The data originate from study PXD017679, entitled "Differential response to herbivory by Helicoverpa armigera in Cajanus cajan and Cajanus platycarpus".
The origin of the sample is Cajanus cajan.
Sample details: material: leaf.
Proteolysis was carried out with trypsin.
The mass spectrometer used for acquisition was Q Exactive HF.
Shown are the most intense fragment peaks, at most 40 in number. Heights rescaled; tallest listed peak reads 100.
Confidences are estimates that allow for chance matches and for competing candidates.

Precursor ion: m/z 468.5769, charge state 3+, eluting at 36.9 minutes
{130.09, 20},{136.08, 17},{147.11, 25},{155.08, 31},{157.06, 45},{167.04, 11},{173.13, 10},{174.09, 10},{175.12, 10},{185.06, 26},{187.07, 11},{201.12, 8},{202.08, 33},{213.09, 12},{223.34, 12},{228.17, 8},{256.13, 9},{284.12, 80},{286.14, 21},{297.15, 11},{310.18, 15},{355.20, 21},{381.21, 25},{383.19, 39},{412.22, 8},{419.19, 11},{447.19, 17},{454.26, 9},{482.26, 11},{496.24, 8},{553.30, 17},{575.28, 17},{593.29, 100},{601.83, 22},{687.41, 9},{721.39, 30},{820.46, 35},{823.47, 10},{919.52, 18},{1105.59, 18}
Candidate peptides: {"SNPGEVVKPDAYK": "99%"}
Chemical formula: C62H98N16O21 | Cleavages seen: 10 of 12 | Measured neutral mass: 1402.709 Da
Identified fragments: [(147.11, "y1"), (310.18, "y2"), (381.21, "y3"), (496.24, "y4"), (593.29, "y5"), (297.15, "y5++"), (721.39, "y6"), (820.46, "y7"), (919.52, "y8"), (1105.59, "y10"), (553.30, "y10++"), (601.83, "y11++"), (202.08, "b2"), (130.09, "y1-NH3"), (575.28, "y5-H2O"), (185.06, "b2-NH3"), (174.09, "a2"), (155.08, "int. PG"), (187.07, "int. GE"), (213.09, "int. PD"), (228.17, "int. VK"), (284.12, "int. PGE"), (286.14, "int. GEV"), (383.19, "int. PGEV"), (412.22, "int. KPDA"), (447.19, "int. PDAY"), (482.26, "int. PGEVV"), (136.08, "imm Y")]